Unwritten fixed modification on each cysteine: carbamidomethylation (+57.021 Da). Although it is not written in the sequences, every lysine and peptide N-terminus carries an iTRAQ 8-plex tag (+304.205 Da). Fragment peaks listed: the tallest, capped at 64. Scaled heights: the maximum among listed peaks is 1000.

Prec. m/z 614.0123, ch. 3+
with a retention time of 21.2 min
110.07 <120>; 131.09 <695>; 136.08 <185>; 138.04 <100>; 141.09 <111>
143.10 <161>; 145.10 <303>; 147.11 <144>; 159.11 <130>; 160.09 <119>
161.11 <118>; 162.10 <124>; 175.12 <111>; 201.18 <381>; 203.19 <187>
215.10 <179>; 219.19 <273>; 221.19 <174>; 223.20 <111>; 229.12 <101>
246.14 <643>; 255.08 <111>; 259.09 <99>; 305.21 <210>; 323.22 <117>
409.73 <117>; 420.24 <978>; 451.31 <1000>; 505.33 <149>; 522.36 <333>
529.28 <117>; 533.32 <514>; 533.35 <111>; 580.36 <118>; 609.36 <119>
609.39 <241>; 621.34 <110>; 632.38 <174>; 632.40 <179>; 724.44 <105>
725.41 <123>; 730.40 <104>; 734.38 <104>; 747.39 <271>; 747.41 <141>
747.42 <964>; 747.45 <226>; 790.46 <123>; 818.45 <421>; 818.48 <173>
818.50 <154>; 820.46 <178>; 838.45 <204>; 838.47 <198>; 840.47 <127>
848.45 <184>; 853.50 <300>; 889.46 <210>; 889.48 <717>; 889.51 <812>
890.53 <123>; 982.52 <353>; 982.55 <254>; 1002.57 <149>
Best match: DIVDAAINDSAK
Chance of being right: 0.99
Modified residues: only the fixed ones
Elemental formula: C65[13C]14H134N20[15N]2O27
Theoretical neutral mass: 1839.0199 Da
Cleavages seen: 10 of 11
Fragment ions:
  451.31 y1
  522.36 y2
  609.39 y3
  838.47 y5
  420.24 b1
  533.32 b2
  632.40 b3
  747.42 b4
  818.45 b5
  889.51 b6
  1002.57 b7
  820.46 y5-H2O
  505.33 a2
  790.46 a5

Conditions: The biological source of the sample is Arachis hypogaea. Sample details: run type: fraction series; material: shell; extract: high-pH reversed-phase peptide fraction; itraq channels: mixed treatment conditions. The proteins underwent trypsin digestion. Mass spectrometer: TripleTOF 5600.